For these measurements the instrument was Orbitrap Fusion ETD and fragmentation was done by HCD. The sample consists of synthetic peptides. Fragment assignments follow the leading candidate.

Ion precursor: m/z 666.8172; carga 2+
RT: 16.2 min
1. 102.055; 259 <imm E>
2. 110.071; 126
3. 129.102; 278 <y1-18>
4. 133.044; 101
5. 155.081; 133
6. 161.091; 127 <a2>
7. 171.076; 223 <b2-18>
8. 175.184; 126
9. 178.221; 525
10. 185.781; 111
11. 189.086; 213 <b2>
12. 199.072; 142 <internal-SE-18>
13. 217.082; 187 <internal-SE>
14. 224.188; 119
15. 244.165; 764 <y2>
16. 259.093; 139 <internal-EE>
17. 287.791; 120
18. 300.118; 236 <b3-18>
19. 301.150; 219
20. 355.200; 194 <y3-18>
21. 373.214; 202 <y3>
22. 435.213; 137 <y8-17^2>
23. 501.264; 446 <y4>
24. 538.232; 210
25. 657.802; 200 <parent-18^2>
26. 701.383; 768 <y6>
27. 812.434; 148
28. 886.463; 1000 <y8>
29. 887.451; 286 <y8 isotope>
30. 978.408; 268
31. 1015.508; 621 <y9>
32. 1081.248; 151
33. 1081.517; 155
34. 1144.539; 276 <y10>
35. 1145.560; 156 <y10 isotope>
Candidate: TSEEGQSIQEPK
Reliability: confident
Chemical formula: C54H89N15O24
Calculated mass: 1331.6205 Da
Precursor mass error: -0.5 ppm
Share of listed intensity explained: 73%
Bond coverage: 7 of 11
Precursor neutral mass: 1331.620 Da
Cleavage: one end was not made by the enzyme
Residues whose order the peaks leave open: T1-S2, G5-Q6, S7-I8, P11-K12